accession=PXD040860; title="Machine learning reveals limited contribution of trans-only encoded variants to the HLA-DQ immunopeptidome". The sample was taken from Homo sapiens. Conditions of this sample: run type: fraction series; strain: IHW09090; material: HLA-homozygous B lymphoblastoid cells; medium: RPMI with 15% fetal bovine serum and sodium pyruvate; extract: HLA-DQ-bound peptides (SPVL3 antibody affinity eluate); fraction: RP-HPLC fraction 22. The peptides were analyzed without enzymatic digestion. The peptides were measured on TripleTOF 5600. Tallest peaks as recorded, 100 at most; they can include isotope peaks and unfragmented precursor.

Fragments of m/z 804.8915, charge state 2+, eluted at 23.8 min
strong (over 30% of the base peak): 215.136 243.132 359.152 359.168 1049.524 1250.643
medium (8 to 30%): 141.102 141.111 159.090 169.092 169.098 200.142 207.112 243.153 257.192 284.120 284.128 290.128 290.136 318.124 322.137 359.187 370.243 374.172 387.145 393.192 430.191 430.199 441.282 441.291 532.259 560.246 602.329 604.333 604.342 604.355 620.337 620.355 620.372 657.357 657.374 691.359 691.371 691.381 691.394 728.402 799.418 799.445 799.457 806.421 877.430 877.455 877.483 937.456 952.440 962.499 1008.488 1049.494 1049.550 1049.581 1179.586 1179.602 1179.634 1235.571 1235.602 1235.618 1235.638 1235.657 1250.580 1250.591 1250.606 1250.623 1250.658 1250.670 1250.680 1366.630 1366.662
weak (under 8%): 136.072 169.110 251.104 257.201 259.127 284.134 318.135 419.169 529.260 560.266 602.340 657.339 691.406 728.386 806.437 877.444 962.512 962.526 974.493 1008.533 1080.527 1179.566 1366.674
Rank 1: IEMWSYAAKVAPADG [99%]
Mods: none | Chemical formula: C73H109N17O22S | Precursor mass error: +1.9 ppm | Intensity explained: 36% | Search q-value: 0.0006 | Source protein: Golgi apparatus protein 1 (GLG1, Q92896) | Position in protein: 1116-1130 | Measured neutral mass: 1607.768 Da
Peak assignments:
  159.090 immonium W
  215.136 a2
  243.132 b2
  322.137 internal SYA
  359.152 y4
  370.243 internal AAKV
  374.172 b3
  430.191 y5
  529.260 y6
  532.259 b9-NH3²⁺
  560.246 b4
  657.357 y7
  728.386 y8
  799.418 y9
  952.440 b8
  962.499 y10
  1049.524 y11
  1080.527 b9
  1179.586 b10
  1235.602 y12
  1250.623 b11
  1366.662 y13